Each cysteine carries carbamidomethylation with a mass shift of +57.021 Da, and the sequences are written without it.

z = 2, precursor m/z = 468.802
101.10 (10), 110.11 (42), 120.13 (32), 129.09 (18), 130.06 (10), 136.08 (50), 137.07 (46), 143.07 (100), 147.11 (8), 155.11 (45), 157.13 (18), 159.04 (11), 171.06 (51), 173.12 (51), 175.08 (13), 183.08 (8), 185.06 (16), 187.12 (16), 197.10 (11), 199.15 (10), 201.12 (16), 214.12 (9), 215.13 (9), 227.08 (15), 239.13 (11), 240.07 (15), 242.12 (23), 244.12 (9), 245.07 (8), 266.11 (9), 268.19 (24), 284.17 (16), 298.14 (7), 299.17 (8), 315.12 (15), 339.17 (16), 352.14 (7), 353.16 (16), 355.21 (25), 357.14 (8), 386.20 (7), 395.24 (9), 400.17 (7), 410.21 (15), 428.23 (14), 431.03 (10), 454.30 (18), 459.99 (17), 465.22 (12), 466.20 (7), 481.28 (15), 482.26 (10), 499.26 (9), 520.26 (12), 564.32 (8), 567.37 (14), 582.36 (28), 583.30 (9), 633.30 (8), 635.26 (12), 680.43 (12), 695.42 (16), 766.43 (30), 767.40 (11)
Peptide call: GLALTAAAIK(+8.01) [99%]
Calculated mass: 935.5895 Da; Protein: Sorting nexin-29 (SNX29, Q8TEQ0); Position in protein: 62-71; Neutral mass: 935.589 Da
Assigned peaks: y1 (155.11), y2 (268.19), y3 (339.17), y4 (410.21), y5 (481.28), y6 (582.36), y7 (695.42), y8 (766.43), b2 (171.06), b3 (242.12), b4 (355.21), y6-H2O (564.32), a2 (143.07), a3 (214.12), parent-H2O++ (459.99), y6 M+1 (583.30), y8 M+1 (767.40)

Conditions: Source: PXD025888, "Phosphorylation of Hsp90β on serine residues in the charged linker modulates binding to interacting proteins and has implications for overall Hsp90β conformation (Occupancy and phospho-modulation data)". The sample originates from Homo sapiens. Spectra were acquired on Orbitrap Fusion. Low-resolution MS/MS; allow 0.5 m/z on fragment masses.